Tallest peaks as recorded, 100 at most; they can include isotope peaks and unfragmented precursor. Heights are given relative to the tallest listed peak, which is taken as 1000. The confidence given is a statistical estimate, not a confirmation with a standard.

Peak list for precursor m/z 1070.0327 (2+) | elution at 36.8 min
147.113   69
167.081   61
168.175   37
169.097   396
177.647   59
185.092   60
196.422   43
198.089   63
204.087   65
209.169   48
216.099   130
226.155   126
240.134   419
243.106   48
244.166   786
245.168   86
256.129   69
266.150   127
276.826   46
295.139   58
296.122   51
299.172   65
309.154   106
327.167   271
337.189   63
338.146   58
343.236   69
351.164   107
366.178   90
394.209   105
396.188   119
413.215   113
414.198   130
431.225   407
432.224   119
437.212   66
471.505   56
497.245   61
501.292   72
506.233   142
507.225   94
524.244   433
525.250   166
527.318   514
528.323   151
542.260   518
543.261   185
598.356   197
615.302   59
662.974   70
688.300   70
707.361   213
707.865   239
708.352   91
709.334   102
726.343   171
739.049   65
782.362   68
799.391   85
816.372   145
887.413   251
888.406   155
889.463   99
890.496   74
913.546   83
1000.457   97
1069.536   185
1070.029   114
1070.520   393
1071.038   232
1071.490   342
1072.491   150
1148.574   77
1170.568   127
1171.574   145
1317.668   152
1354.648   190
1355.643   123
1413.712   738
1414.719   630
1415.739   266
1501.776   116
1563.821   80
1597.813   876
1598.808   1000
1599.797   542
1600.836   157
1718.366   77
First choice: PAASSQPSPPAQMYQAPSVPK
Certainty: 99%
Elemental formula: C94H147N25O30S
Calculated monoisotopic mass: 2138.0466 Da
Intensity explained: 63%
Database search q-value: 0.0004
Neutral mass: 2138.051 Da
Fragment ions:
147.113	y1
244.166	y2
343.236	y3
527.318	y5
598.356	y6
889.463	y8
1148.574	y10
1413.712	y13
707.361	y13^2+
1597.813	y15
799.391	y15^2+
169.097	b2
240.134	b3
327.167	b4
414.198	b5
542.260	b6
726.343	b8
226.155	y2-18
309.154	b4-18
396.188	b5-18
524.244	b6-18
299.172	a4
1070.029	p^2+
167.081	internal PS-18
185.092	internal PS
198.089	internal SQ-18
216.099	internal SQ
256.129	internal APS
266.150	internal PPA
394.209	internal PPAQ
525.250	internal PPAQM
245.168	y2 isotope
528.323	y5 isotope
543.261	b6 isotope
707.865	y13^2+ isotope
1414.719	y13 isotope
1598.808	y15 isotope
1599.797	y15 2nd isotope

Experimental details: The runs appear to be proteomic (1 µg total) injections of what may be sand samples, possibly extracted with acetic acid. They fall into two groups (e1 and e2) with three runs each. The digestion used trypsin. Fragmented using HCD.